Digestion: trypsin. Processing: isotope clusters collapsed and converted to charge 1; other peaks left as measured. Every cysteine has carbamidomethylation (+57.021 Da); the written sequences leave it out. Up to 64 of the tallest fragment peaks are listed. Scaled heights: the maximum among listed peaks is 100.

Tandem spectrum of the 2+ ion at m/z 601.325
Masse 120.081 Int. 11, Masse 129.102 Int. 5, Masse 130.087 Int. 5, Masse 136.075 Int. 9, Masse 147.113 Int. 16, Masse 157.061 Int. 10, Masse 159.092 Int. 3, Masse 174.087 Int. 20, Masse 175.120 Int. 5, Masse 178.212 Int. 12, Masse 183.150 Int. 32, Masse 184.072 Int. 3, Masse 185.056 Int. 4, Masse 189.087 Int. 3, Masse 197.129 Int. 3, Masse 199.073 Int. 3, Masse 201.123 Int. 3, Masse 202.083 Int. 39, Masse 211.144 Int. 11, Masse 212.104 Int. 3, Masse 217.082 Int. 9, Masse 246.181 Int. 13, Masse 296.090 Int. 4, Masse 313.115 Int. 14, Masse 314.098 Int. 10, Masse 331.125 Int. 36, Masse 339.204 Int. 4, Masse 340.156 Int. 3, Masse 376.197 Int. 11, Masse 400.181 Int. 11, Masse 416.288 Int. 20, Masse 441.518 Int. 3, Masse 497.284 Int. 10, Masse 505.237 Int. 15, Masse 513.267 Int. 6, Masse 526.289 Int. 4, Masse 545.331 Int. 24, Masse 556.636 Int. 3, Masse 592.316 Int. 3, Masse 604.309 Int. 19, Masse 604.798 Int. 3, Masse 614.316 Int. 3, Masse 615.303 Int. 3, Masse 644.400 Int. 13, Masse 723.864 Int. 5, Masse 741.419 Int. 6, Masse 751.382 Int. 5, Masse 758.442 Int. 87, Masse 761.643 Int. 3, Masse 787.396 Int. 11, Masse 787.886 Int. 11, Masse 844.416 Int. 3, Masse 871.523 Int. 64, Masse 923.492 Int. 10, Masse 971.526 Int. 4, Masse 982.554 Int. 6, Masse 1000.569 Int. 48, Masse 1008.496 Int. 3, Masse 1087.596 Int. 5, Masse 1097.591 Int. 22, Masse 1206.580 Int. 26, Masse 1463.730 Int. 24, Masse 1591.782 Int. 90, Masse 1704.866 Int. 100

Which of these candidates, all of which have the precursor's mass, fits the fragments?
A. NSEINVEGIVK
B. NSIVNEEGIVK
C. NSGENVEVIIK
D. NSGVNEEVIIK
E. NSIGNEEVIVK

Answer: A (NSEINVEGIVK). How many b and y ions match? 11 for A, 7 for B, 4 for C, 4 for D and 5 for E.

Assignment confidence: 99%
Labelled peaks:
ion	m/z
y(1)	147.113
y(2)	246.181
y(4)	416.288
y(5)	545.331
y(6)	644.400
y(7)	758.442
y(8)	871.523
y(9)	1000.569
y(10)	1087.596
b(2)	202.083
b(3)	331.125
y(1)-H2O	129.102
y(1)-NH3	130.087
y(7)-NH3	741.419
y(9)-H2O	982.554
b(2)-H2O	184.072
b(2)-NH3	185.056
b(3)-H2O	313.115
b(3)-NH3	314.098
a(2)	174.087
precursor-H2O^2	592.316
int SE-CO	189.087
int SE-H2O	199.073
int SE	217.082
int NVEG	400.181